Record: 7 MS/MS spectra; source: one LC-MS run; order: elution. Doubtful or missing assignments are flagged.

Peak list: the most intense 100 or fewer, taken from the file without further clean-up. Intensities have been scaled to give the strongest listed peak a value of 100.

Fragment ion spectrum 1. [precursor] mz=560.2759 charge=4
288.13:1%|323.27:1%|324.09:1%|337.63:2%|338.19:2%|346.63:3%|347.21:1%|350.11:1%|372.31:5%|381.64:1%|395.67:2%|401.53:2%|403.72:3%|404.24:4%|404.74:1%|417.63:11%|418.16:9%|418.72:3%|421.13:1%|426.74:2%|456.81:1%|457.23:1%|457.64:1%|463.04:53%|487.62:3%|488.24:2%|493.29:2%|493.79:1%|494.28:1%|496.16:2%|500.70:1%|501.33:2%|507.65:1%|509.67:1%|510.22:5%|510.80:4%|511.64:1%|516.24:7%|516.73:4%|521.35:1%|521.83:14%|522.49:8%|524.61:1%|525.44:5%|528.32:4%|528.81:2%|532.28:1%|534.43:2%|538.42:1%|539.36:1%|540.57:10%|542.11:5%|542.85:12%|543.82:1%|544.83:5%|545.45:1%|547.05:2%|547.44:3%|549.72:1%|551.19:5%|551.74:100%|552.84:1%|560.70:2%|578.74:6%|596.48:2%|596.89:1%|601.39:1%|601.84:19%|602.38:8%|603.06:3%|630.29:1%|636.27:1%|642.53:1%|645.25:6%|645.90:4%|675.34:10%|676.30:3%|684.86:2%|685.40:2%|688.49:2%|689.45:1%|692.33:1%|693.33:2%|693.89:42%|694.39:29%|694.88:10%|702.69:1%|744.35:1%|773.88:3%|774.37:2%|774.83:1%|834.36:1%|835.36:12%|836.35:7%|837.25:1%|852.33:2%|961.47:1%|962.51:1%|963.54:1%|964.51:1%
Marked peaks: -
Candidate: no peptide assigned

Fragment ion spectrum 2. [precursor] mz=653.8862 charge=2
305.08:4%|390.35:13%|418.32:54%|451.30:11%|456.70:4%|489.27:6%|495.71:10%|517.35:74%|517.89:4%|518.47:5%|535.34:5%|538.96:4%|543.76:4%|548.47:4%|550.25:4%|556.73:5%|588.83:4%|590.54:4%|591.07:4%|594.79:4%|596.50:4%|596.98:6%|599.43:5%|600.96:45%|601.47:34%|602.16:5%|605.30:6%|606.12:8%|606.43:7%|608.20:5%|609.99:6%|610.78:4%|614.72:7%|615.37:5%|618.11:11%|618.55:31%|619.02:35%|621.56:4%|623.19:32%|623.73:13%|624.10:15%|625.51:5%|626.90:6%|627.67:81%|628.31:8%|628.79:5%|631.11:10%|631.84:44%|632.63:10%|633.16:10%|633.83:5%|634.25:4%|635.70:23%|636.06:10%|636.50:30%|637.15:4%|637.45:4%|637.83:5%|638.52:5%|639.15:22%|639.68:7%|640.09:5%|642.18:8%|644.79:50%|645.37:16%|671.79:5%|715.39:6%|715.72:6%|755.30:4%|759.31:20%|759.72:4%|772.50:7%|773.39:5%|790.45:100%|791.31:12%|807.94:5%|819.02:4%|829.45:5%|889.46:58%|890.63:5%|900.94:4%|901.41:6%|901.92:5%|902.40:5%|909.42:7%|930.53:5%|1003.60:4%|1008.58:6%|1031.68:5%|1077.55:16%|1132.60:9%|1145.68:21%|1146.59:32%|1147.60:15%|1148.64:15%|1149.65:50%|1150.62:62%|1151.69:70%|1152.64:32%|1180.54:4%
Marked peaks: y4 489.27 | y7 +TTV 790.45 | y8 +V 889.46 | b1 +(+304.21)-L 418.32 | b2 +V 517.35 | b3 +T 618.55 | b7 1003.60 | b8 +E 1132.60 | y7-H2O 772.50 | a1 390.35 | p-H2O++ 644.79 | y7 iso1 791.31 | y8 iso1 890.63
Candidate: (+304.21)-LVTTVQGER [weak, 45%]

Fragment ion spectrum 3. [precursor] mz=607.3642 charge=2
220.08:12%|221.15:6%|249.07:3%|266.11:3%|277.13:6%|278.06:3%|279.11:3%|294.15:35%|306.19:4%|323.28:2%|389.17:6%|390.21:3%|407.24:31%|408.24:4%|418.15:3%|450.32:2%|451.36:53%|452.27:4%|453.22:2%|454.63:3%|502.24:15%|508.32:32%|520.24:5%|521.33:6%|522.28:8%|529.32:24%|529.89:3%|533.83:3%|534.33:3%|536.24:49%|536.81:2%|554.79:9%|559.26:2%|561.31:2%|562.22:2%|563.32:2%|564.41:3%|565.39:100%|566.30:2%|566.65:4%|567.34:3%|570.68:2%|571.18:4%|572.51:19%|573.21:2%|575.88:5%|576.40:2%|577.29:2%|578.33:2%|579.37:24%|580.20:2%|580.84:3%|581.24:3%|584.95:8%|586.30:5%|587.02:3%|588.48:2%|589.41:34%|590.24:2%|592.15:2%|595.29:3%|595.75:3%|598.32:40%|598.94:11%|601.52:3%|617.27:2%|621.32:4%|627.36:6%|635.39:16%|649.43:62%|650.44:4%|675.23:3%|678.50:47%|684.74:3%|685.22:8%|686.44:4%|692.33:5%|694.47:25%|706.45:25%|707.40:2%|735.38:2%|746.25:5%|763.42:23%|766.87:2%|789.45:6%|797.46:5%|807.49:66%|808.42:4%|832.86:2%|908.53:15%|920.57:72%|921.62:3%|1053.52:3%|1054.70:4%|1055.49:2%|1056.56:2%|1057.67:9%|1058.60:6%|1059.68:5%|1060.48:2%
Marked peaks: -
Candidate: no confident match

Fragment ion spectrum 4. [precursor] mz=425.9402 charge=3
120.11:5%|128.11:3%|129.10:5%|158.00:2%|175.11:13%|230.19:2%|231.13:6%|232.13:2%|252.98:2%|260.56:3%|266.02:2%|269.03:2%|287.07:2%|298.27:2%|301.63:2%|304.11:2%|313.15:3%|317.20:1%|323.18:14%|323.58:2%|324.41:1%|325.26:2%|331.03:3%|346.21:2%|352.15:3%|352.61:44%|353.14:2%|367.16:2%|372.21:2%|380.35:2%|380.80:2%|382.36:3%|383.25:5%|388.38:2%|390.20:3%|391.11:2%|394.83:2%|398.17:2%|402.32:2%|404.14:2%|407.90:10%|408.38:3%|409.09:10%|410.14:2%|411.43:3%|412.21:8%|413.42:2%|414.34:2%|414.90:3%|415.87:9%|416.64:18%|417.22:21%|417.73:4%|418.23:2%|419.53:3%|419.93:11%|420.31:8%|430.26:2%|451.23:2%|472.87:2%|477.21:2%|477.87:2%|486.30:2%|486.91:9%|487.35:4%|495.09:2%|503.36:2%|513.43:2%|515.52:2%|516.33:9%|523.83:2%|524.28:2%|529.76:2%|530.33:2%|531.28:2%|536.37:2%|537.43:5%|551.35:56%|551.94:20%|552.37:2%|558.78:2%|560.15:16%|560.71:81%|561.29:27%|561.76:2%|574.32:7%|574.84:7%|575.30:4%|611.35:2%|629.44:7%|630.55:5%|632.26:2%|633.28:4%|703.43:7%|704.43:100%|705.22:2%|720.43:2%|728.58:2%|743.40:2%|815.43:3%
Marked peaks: y1 +R 175.11 | y3 +LE 417.22 | y7 815.43 | y7++ 408.38 | b2 +(+304.21)-RL 574.32 | b6++ 486.91 | b7++ +E 551.35 | p-H2O+++ 419.93
Candidate: (+304.21)-RLITALER [weak, 50%]

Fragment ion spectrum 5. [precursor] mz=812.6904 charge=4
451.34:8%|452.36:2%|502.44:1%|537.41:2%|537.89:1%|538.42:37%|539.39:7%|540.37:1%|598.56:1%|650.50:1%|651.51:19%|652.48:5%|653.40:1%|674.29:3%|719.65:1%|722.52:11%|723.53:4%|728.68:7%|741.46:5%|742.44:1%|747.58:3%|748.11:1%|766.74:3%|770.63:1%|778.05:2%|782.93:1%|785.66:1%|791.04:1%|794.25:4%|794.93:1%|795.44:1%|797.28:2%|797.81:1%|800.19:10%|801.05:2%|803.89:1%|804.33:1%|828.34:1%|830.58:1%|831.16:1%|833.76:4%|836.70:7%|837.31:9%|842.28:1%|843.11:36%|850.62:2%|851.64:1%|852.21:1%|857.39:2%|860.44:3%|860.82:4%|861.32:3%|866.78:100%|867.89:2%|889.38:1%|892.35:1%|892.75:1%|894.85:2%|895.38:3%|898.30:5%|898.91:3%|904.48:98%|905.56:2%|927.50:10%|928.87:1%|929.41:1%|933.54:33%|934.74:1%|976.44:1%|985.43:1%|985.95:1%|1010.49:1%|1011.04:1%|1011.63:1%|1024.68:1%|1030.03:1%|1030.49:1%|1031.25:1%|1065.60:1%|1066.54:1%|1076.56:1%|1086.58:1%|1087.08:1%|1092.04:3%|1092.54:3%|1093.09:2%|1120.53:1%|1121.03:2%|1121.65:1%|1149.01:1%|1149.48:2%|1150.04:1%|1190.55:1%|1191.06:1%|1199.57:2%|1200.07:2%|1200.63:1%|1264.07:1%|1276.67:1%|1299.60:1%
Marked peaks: -
Candidate: unassigned

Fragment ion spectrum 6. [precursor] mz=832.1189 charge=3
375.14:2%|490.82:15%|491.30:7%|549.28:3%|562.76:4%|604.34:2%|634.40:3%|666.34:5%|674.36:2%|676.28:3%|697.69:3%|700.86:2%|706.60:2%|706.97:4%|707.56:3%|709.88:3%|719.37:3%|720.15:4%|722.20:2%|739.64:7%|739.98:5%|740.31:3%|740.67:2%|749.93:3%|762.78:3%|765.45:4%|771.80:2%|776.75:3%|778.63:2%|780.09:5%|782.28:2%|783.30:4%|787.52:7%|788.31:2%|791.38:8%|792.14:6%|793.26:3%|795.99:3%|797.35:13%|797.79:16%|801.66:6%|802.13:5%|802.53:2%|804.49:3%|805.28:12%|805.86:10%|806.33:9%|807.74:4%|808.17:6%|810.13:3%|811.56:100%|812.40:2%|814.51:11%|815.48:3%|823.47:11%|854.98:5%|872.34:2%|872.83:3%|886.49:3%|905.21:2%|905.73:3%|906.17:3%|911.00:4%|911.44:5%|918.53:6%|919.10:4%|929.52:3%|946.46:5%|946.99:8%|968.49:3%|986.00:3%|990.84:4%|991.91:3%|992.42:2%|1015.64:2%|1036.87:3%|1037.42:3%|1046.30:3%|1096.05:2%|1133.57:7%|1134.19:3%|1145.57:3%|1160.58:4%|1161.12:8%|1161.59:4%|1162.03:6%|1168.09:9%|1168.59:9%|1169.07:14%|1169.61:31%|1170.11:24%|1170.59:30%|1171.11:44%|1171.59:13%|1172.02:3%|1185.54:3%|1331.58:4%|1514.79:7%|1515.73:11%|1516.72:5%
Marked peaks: y5 674.36 | y6 +L 787.52 | y7 +V 886.49 | y8 +E 1015.64 | y13 1514.79 | b3++ +(+304.21)-K(+304.21)QD 490.82 | b9++ 805.28
Candidate: (+304.21)-K(+304.21)QDSGPEEEVLAWIER [strong, 90%]

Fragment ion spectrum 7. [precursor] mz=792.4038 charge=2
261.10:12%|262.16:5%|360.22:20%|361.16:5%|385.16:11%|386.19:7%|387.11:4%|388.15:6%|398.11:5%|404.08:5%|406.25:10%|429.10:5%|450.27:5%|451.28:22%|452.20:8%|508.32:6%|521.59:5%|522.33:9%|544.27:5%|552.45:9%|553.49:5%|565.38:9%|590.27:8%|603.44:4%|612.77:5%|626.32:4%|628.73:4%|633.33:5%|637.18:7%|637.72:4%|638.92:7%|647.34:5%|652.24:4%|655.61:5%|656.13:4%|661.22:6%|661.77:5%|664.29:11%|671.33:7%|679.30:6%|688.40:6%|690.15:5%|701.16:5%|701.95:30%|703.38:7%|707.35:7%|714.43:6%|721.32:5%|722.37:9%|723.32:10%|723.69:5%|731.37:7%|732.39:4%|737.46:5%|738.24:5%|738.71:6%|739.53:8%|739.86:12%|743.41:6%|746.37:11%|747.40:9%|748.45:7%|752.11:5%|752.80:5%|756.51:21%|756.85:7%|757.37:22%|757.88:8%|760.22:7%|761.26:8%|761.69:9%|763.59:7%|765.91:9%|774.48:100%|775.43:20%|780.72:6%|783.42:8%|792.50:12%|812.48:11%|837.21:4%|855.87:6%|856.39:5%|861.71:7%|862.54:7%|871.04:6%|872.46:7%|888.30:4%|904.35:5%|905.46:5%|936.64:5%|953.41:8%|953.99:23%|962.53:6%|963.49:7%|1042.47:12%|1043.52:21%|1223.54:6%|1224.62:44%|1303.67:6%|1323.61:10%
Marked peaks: -
Candidate: unidentified

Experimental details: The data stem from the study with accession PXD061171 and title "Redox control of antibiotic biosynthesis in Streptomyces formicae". Taxonomy: Streptomyces formicae. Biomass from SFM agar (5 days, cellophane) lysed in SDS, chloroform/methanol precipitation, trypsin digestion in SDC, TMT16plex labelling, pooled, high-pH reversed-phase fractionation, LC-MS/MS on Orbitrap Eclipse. Recorded for this sample: material: whole-cell biomass; medium: SFM agar; time: 5 days growth. The sample was digested using trypsin. Precursors were fragmented using CID; instrument: Orbitrap Eclipse. Fragments were measured at unit resolution, so match them within 0.5 m/z.